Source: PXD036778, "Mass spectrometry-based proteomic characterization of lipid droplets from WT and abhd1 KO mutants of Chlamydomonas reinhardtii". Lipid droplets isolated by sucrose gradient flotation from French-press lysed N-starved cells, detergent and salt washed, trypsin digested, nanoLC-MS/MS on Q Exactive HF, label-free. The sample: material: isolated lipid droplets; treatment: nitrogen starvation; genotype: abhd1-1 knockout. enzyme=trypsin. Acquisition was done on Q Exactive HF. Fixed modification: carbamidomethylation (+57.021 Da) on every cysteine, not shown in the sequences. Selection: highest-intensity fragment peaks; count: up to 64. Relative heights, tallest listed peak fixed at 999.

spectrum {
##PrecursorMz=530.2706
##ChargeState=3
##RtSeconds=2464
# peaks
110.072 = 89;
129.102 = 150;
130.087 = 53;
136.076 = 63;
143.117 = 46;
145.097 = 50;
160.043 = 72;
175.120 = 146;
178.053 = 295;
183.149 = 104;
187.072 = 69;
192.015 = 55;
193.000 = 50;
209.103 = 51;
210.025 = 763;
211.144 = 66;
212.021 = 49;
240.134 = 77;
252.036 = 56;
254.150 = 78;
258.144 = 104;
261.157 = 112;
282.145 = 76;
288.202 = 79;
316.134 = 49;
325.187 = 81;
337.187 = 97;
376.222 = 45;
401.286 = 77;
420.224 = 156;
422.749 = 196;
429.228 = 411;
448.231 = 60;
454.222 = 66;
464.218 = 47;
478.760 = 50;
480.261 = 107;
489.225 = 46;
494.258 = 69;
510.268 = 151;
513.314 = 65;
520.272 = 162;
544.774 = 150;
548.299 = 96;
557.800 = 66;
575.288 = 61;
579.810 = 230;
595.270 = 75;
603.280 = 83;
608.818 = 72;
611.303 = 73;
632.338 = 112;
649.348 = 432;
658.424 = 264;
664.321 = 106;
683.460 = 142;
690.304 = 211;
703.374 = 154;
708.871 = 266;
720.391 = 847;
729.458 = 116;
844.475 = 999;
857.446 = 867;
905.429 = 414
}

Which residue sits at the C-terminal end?
It is lysine (K).

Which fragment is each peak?
376.22 (y3 +TQK); 548.30 (y5 +TA); 649.35 (y6 +T); 720.39 (y7 +A); 857.45 (y8 +H); 429.23 (y8(2+)); 478.76 (y9(2+) +V); 579.81 (y11(2+) +TT); 187.07 (b2 +EG); 129.10 (y1-H2O); 130.09 (y1-NH3); 258.14 (y2-NH3); 703.37 (y7-NH3); 420.22 (y8-H2O(2+)); 520.27 (y10-H2O(2+)); 282.15 (b3-H2O); 110.07 (immonium H)

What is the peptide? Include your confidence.
EGLMTTVHATTATQK (99%)